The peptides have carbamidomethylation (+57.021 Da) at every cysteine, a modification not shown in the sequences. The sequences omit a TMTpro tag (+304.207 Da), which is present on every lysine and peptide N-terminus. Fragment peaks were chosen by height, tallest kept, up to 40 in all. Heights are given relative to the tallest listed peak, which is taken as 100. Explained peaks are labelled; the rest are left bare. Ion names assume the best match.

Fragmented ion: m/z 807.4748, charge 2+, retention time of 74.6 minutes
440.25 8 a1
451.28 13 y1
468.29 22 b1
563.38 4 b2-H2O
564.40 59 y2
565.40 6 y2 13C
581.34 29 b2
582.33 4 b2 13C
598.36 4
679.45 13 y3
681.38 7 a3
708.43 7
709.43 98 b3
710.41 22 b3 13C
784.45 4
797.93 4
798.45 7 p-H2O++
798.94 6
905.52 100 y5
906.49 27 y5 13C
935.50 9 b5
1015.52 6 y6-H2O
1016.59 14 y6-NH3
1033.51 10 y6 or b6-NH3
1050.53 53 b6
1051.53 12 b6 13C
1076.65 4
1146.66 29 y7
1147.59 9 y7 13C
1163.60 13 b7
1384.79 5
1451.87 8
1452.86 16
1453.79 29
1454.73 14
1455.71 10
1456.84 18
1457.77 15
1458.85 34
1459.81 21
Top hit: YLQPEDLK
Assignment confidence: 0.99
Molecular formula: C62[13C]14H122N12[15N]4O21
Matched intensity: 74%
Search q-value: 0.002
Neutral mass: 1612.935 Da
Cleavage: one end was not made by the enzyme
Residues the ladder does not order: P4-E5

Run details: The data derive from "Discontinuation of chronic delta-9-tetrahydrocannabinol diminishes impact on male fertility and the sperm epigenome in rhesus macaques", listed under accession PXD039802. Material from Macaca mulatta was analysed. Experimental condition: run type: fraction series; material: seminal fluid; mixed conditions: pre-THC, moderate THC, heavy THC and post-discontinuation samples plus pooled reference. Protease: trypsin. Note that the instrument was Orbitrap Fusion. Fragment masses are of low resolution, good to about 0.5 m/z.